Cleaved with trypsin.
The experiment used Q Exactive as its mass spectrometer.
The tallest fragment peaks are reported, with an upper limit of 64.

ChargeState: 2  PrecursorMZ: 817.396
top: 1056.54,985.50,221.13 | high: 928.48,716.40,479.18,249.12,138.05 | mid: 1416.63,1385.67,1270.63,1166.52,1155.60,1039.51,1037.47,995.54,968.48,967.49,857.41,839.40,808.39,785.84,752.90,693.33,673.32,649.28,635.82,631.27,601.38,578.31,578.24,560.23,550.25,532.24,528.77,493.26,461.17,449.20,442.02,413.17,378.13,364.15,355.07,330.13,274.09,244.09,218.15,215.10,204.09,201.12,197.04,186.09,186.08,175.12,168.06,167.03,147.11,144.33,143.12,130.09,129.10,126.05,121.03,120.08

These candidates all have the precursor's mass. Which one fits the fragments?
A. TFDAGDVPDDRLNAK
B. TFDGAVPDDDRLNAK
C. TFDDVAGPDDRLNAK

C - TFDDVAGPDDRLNAK.

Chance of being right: 0.99
Fragment ions: [(120.08, "Imm-F"), (129.10, "y1-H2O"), (130.09, "y1-NH3"), (147.11, "y1"), (186.09, "internal-NA"), (201.12, "y2-NH3"), (215.10, "internal-DV"), (218.15, "y2"), (221.13, "a2"), (249.12, "b2"), (330.13, "internal-DDV"), (364.15, "b3"), (378.13, "internal-FDD"), (461.17, "b4-H2O"), (479.18, "b4"), (493.26, "y9 2+"), (528.77, "y10 2+"), (550.25, "a5"), (560.23, "b5-H2O"), (578.24, "b5"), (578.31, "y11 2+"), (601.38, "y5"), (631.27, "b6-H2O"), (635.82, "y12 2+"), (649.28, "b6"), (693.33, "y13 2+"), (716.40, "y6"), (808.39, "p-H2O 2+"), (928.48, "y8"), (967.49, "y9-H2O"), (968.48, "y9-NH3"), (985.50, "y9"), (1039.51, "y10-NH3"), (1056.54, "y10"), (1155.60, "y11"), (1270.63, "y12"), (1385.67, "y13"), (1416.63, "b13")]